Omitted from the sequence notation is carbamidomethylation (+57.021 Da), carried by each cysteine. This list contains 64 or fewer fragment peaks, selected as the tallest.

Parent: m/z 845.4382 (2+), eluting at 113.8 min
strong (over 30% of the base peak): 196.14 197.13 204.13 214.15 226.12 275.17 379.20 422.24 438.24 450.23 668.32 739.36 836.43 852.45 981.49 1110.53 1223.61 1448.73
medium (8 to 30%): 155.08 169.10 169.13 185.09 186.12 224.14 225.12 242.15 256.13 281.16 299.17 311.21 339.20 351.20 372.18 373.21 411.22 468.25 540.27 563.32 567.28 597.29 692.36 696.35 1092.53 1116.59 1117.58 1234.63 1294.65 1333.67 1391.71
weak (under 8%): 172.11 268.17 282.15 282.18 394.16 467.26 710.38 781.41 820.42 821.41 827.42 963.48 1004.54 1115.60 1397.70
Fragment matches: 204.13: y2 +GK | 275.17: y3 +A | 438.24: y4 +Y | 567.28: y5 +E | 668.32: y6 +T | 739.36: y7 +A | 852.45: y8 +L | 981.49: y9 +E | 1110.53: y10 +E | 1223.61: y11 +L | 1294.65: y12 +A | 1391.71: y13 +P | 696.35: y13 2+ | 1448.73: y14 +G | 781.41: y15 2+ +I | 242.15: b2 +QI | 299.17: b3 +G | 467.26: b5 +PA | 186.12: y2-H2O | 963.48: y9-H2O | 1092.53: y10-H2O | 224.14: b2-H2O | 225.12: b2-NH3 | 281.16: b3-H2O | 282.15: b3-NH3 | 379.20: b4-NH3 | 450.23: b5-NH3 | 563.32: b6-NH3 | 692.36: b7-NH3 | 820.42: b8-H2O | 821.41: b8-NH3 | 1004.54: b10-H2O | 1234.63: b12-H2O | 1397.70: b13-H2O | 214.15: a2 | 836.43: parent-H2O 2+ | 155.08: int(GP) | 169.10: int(PA) | 226.12: int(GPA) | 268.17: int(IGP) | 282.18: int(PAL) | 339.20: int(IGPA) | 372.18: int(LEE) | 394.16: int(TEY) | 411.22: int(PALE) | 540.27: int(PALEE)
Best match: QIGPALEELATEYAGK, almost certain
Molecular formula: C75H120N18O26 | Calculated monoisotopic mass: 1688.8621 Da | Explained intensity: 79% | Bond coverage: 14 of 15 | From protein: Thioredoxin (trx, Q5LLP8) | Measured neutral mass: 1688.862 Da

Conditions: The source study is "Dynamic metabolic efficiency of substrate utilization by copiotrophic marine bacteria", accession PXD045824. Species listed for the study: Alteromonas macleodii and Ruegeria pomeroyi DSS-3. Proteins were digested with trypsin. The instrument in this experiment was Orbitrap Fusion.